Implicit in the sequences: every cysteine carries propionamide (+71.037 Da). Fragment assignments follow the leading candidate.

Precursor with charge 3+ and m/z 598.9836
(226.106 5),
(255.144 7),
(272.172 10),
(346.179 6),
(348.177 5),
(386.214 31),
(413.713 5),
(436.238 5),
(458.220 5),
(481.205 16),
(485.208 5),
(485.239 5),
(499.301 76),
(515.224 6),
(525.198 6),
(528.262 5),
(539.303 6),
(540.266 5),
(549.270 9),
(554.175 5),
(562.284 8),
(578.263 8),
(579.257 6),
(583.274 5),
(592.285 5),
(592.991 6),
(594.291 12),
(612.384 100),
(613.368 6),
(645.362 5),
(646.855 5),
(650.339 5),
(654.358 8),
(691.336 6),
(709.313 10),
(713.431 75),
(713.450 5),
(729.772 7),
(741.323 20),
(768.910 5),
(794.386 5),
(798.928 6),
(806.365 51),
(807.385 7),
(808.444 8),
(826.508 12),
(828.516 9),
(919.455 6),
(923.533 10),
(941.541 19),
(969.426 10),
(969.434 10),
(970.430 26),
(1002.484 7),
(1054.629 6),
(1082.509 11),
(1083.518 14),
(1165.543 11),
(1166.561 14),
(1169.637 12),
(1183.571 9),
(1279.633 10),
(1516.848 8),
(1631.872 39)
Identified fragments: 272.17 y2, 386.21 y3, 499.30 y4, 612.38 y5, 713.43 y6, 826.51 y7, 941.54 y8, 1054.63 y9, 1169.64 y10, 1631.87 y14, 741.32 b6, 969.43 b8, 1082.51 b9, 1183.57 b10, 592.29 b10^2, 255.14 y2-NH3, 923.53 y8-H2O, 1165.54 b10-H2O, 583.27 b10-H2O^2, 592.99 parent-H2O^3, 481.21 internal-DIHD, 691.34 internal-PDIHDL, 1083.52 b9+i
Peptide candidates:
  YPDIHDLDLTLLNPR, probability 0.99
PTMs: none
Calculated monoisotopic mass: 1793.9312 Da
Cleavages seen: 10 of 14
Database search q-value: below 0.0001
Source protein: H(+)/Cl(-) exchange transporter 6 (CLCN6, P51797)
Residues the ladder does not order: P2-H5, P14-R15

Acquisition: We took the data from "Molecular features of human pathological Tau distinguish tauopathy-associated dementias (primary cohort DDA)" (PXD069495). The sample was taken from Homo sapiens. Sample details: material: cerebral cortex; clinical group: chronic traumatic encephalopathy; extract: sarkosyl-insoluble fraction. Cleavage enzyme: trypsin. Spectra were acquired on timsTOF Pro.